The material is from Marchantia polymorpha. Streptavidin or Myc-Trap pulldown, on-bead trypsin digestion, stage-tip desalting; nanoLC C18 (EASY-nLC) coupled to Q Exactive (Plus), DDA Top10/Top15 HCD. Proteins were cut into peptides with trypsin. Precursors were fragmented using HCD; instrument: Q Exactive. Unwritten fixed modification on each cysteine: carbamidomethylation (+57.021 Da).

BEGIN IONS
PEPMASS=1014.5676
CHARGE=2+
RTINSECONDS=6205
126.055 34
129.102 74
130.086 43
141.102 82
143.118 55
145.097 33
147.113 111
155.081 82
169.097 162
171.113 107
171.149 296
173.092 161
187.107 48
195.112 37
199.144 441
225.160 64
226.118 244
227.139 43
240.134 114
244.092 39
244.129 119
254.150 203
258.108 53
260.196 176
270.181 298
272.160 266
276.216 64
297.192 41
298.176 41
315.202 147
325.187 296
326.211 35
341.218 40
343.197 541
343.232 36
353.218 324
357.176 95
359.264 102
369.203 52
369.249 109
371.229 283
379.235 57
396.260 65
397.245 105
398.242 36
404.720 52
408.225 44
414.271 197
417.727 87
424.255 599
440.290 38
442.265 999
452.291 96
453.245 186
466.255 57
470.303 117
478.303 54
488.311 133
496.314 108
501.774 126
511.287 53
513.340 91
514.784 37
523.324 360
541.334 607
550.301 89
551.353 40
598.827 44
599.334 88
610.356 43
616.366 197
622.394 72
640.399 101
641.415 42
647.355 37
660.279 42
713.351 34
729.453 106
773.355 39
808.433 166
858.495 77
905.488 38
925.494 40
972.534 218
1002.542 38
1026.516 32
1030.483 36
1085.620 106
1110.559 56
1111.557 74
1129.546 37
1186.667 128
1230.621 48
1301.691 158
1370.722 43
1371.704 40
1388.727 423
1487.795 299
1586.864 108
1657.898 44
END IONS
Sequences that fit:
1) VVATAVVSDTINEIQEVLK (high, 99%)
Theoretical neutral mass: 2027.1150 Da; Precursor error: +2.8 ppm; Matched intensity: 74%; Cleavages seen: 17 of 18; Stretches of unproven order: none
Interpreted peaks: y1 at 147.11, y2 at 260.20, y3 at 359.26, y4 at 488.31, y5 at 616.37, y6 at 729.45, y7 at 858.50, y8 at 972.53, y9 at 1085.62, y10 at 1186.67, y11 at 1301.69, y12 at 1388.73, y13 at 1487.80, y14 at 1586.86, y15 at 1657.90, b2 at 199.14, b3 at 270.18, b4 at 371.23, b5 at 442.27, b6 at 541.33, b7 at 640.40, y1-H2O at 129.10, y1-NH3 at 130.09, y5-NH3 at 599.33, y12-H2O at 1370.72, y12-NH3 at 1371.70, b4-H2O at 353.22, b5-H2O at 424.26, b6-H2O at 523.32, b7-H2O at 622.39, b10-H2O at 925.49, a2 at 171.15, a4 at 343.23, a5 at 414.27, a6 at 513.34, int. VA-CO at 143.12, int. AT-CO at 145.10, int. AT-H2O at 155.08, int. VS-H2O at 169.10, int. VA at 171.11, int. AT at 173.09, int. VS at 187.11, int. ATA-H2O at 226.12, int. NE at 244.09, int. ATA at 244.13, int. VAT-H2O at 254.15, int. QE at 258.11, int. VAT at 272.16, int. VATA at 343.20, int. INE at 357.18